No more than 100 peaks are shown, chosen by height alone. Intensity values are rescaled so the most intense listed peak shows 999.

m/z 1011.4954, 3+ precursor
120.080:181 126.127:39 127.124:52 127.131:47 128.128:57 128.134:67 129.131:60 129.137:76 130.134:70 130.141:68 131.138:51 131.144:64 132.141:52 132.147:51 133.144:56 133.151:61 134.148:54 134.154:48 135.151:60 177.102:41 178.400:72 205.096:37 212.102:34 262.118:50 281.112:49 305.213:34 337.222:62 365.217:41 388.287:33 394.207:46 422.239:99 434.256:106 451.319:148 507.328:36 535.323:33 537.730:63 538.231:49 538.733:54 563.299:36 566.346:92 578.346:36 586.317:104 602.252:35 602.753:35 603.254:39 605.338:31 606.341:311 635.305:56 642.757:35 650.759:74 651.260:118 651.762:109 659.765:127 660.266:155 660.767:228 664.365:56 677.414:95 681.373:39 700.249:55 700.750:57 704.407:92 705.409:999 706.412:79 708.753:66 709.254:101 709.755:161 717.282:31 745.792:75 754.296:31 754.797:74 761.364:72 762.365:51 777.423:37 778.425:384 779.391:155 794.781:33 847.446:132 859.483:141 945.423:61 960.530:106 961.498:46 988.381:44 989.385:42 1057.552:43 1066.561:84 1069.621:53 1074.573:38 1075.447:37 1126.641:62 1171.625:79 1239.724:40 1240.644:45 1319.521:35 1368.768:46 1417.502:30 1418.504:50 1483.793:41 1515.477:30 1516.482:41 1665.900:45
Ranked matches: {"(tmtpro)-ETAVPGPLGIEDIS(ph)PNLS(ph)PDDK(tmtpro)": 0.99}
Matched intensity: 57%
Bonds covered: 15 of 21
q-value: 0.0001
Taxon: Homo sapiens
Neutral mass: 3031.464 Da
Residues the ladder does not order: T2-A3, P5-G6, P7-L8, I13-S14, P15-L17
Peak annotations: reporter ion at 126.127, reporter ion at 127.124, reporter ion at 127.131, reporter ion at 128.128, reporter ion at 128.134, reporter ion at 129.131, reporter ion at 129.137, reporter ion at 130.134, reporter ion at 130.141, reporter ion at 131.138, reporter ion at 131.144, reporter ion at 132.141, reporter ion at 132.147, reporter ion at 133.144, reporter ion at 133.151, reporter ion at 134.148, reporter ion at 134.154, reporter ion at 135.151, internal-PN at 212.102, tag ion at 305.213, internal-PGPL at 365.217, internal-PGPLG at 422.239, b1 at 434.256, y1 at 451.319, internal-PGPLGI at 535.323, y2 at 566.346, a3 at 578.346, y8-H3PO4²⁺ at 586.317, b3 at 606.341, y8²⁺ at 635.305, a4 at 677.414, y3 at 681.373, b4 at 705.409, b4 13C at 706.412, y4 at 778.425, y5-H3PO4 at 847.446, b6 at 859.483, y5 at 945.423, y6-H3PO4 at 960.530, b8 at 1069.621, y7-H3PO4 at 1074.573, b9 at 1126.641, y8-H3PO4 at 1171.625, b10 at 1239.724, b11 at 1368.768, b12 at 1483.793, b14-H3PO4 at 1665.900

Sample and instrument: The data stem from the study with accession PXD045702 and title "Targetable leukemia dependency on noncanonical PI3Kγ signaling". Sample from Homo sapiens. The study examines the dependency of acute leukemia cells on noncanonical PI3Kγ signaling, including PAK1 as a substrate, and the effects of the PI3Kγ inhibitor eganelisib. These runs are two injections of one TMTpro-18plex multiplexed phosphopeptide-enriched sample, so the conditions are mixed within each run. Experimental condition: extract: phosphopeptide enrichment (Fe-NTA). The protease here was trypsin. Spectra were acquired by HCD fragmentation; the instrument was Orbitrap Fusion Lumos.